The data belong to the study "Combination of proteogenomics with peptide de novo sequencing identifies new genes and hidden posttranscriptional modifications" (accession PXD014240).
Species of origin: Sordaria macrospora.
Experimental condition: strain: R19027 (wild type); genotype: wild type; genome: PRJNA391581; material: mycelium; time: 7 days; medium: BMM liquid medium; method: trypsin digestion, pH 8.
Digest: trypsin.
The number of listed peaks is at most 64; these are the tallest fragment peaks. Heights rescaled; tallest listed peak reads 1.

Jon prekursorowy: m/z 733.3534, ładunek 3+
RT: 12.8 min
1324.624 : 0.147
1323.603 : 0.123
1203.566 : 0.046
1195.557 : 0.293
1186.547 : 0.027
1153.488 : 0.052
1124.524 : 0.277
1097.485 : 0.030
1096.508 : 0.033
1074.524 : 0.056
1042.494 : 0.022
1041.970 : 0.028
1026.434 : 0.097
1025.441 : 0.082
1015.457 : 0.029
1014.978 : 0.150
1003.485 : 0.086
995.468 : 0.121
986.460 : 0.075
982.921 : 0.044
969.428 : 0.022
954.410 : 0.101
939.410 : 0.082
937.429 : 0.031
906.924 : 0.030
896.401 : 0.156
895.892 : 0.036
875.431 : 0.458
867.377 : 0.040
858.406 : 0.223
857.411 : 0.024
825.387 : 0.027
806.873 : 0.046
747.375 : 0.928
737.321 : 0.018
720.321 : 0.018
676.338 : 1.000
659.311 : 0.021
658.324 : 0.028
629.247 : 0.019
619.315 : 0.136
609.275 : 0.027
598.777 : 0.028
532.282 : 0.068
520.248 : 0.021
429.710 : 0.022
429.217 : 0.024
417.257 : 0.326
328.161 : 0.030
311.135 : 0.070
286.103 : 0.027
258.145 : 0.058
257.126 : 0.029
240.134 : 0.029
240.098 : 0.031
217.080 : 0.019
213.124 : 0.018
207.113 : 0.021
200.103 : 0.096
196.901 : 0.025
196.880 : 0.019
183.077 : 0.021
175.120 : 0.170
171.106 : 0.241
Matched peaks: y(1) +R = 175.120 | y(4) +GGK = 417.257 | y(5) +D = 532.282 | y(6) +S = 619.315 | y(7) +G = 676.338 | y(8) +A = 747.375 | y(9) +Q = 875.431 | y(10) +Q = 1003.485 | y(11) +A = 1074.524 | y(12) +E = 1203.566 | b(3) +VAS = 258.145 | b(9) = 896.401 | b(10) +V = 995.468 | b(11) +E = 1124.524 | b(12) +A = 1195.557 | b(13) +Q = 1323.603 | y(7)-H2O = 658.324 | y(7)-NH3 = 659.311 | y(9)-H2O = 857.411 | y(9)-NH3 = 858.406 | y(9)-H2O^2 = 429.217 | y(9)-NH3^2 = 429.710 | y(10)-NH3 = 986.460 | y(12)-NH3 = 1186.547 | b(3)-H2O = 240.134 | b(20)-H2O^2 = 939.410 | int(AQ) = 200.103 | int(SE) = 217.080 | int(QQ) = 257.126 | int(AQQ) = 328.161
Rank 1: VASESLGHDVEAQQAGSDGGKR
Estimated confidence: 99%
Calculated mass: 2197.0360 Da; Precursor error: +1.1 ppm; Matched intensity: 75%; Bonds covered: 12 of 21; From protein: Uncharacterized protein (SMACR_08461, A0A8S8ZEN4); Position in protein: 625-646; Taxon: Sordaria macrospora; Precursor neutral mass: 2197.038 Da; Cleavage: one end was not made by the enzyme; Order taken from the database: V1-S3, E4-D9, G19-K21